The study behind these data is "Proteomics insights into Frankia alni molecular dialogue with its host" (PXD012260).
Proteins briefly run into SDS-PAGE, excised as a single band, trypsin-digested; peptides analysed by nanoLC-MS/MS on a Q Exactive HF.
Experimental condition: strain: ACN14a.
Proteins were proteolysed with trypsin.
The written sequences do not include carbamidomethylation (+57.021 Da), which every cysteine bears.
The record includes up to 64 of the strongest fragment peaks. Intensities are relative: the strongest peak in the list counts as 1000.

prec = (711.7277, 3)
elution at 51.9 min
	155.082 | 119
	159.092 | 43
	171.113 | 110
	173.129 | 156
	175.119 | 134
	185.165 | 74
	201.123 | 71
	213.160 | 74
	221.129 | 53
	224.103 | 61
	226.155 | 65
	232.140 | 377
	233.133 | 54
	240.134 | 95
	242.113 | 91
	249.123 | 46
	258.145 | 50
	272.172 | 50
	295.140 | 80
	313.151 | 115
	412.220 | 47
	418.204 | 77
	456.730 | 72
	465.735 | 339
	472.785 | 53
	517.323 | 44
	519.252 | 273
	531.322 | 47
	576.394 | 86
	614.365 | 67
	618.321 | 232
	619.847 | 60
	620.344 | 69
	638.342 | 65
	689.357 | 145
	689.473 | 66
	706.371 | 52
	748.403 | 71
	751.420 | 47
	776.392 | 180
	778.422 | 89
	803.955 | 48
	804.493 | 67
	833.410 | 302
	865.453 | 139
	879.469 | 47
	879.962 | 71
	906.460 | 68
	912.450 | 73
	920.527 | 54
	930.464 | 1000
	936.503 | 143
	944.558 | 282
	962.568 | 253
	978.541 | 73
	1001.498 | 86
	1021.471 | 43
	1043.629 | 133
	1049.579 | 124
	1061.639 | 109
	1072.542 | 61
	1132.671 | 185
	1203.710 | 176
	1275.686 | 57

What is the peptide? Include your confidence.
1) LVLLHLDGTVAAPGSAVTADGR - 99%

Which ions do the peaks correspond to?
y1 at 175.119 | y2 at 232.140 | y4 at 418.204 | y5 at 519.252 | y6 at 618.321 | y7 at 689.357 | y8 at 776.392 | y9 at 833.410 | y10 at 930.464 | y10^2+ at 465.735 | y11 at 1001.498 | y12 at 1072.542 | b2 at 213.160 | b5 at 576.394 | b6 at 689.473 | b7 at 804.493 | b9 at 962.568 | b10 at 1061.639 | b10^2+ at 531.322 | b11 at 1132.671 | b12 at 1203.710 | y10-H2O at 912.450 | y10-H2O^2+ at 456.730 | b9-H2O at 944.558 | b9-H2O^2+ at 472.785 | b10-H2O at 1043.629 | a2 at 185.165 | int. PG at 155.082 | int. VA at 171.113 | int. TV-CO at 173.129 | int. TV at 201.123 | int. PGS-H2O at 224.103 | int. AAP at 240.134 | int. PGS at 242.113 | int. GTV at 258.145 | int. APGS at 313.151 | int. PGSAV at 412.220